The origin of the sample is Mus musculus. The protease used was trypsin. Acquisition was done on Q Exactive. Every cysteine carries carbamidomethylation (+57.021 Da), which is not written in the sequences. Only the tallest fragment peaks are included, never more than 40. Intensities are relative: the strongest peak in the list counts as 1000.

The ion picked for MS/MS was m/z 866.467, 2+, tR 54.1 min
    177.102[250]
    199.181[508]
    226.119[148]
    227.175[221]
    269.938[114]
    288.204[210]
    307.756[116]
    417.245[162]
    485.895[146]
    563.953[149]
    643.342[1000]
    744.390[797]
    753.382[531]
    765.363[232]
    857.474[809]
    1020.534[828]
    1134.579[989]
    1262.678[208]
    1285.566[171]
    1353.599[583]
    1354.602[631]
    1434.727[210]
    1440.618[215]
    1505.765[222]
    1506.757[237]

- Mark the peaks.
  288.204 = y2; 417.245 = y3; 643.342 = y5; 744.390 = y6; 857.474 = y7; 1020.534 = y8; 1134.579 = y9; 1262.678 = y10; 1434.727 = y12; 1505.765 = y13; 753.382 = y13++; 227.175 = b2; 199.181 = a2; 1506.757 = y13 iso1

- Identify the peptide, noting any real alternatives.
  #1 ILAGDKNYITPEELR | secure

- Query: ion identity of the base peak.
  m/z 643.342 represents y5, namely the last 5 residues (PEELR), charge 1+.

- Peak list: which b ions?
  b2.

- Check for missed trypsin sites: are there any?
  The number of missed sites is 1: after K6.